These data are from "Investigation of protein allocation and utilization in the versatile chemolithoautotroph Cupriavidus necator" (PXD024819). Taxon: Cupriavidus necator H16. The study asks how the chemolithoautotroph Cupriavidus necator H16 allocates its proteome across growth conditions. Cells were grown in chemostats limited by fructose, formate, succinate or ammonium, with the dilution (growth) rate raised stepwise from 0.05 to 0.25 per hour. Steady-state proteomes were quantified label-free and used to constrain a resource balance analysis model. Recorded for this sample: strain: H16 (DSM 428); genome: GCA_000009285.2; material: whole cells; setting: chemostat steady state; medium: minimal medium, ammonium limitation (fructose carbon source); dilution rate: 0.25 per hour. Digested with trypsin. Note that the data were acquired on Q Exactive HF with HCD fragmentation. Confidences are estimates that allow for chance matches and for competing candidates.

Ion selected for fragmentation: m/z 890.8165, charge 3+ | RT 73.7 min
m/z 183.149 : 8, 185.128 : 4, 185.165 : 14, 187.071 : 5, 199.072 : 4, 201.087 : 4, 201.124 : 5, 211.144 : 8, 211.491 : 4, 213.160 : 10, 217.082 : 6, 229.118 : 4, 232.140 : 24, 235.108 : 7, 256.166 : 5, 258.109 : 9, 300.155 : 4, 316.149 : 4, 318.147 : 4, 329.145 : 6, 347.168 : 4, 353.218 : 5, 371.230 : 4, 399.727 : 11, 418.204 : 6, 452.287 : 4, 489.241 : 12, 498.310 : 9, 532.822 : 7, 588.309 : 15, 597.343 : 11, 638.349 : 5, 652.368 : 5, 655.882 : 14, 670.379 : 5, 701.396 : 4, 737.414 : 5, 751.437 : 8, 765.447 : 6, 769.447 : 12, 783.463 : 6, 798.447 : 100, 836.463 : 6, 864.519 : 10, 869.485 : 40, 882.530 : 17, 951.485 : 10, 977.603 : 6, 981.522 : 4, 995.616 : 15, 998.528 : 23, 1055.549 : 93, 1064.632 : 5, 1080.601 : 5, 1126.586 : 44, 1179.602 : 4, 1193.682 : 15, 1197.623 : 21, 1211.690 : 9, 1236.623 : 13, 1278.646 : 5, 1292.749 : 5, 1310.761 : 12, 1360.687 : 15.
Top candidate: VLGTVDALLLSEVYAAGEAPIVAADGR [99%]
Modifications: none
Elemental formula: C119H196N30O39
Calculated mass: 2669.4276 Da
Error: +0.0 ppm
Intensity explained: 84%
Protein's organism: Cupriavidus necator
Precursor neutral mass: 2669.428 Da
Stretches of unproven order: V1-L2, G3-T4, V5-L8, S11-E12, G26-R27
Marked peaks:
ion	m/z
y8	798.447
y11	1055.549
y12	1126.586
y9	869.485
y2	232.140
y10	998.528
y13	1197.623
b9	882.530
y6	588.309
b12-H2O	1193.682
b10	995.616
y14	1360.687
a2	185.165
y5	489.241
b13	1310.761
b8	769.447
y8++	399.727
b9-H2O	864.519
b2	213.160
internal AGE	258.109
b12	1211.690
internal PI-CO	183.149
b8-H2O	751.437
internal PI	211.144
internal YA	235.108
b10-H2O	977.603
internal AAGE	329.145
y4	418.204
internal SE	217.082
b11-H2O	1064.632
internal TV	201.124
b4-H2O	353.218
b13-H2O	1292.749
internal DA	187.071
b7-H2O	638.349
internal TVD	316.149
internal EV	229.118
internal SE-H2O	199.072
internal DAL	300.155
y7	701.396
internal AL	185.128
y13-H2O	1179.602
internal EA	201.087
b5-H2O	452.287
b4	371.230
y3	347.168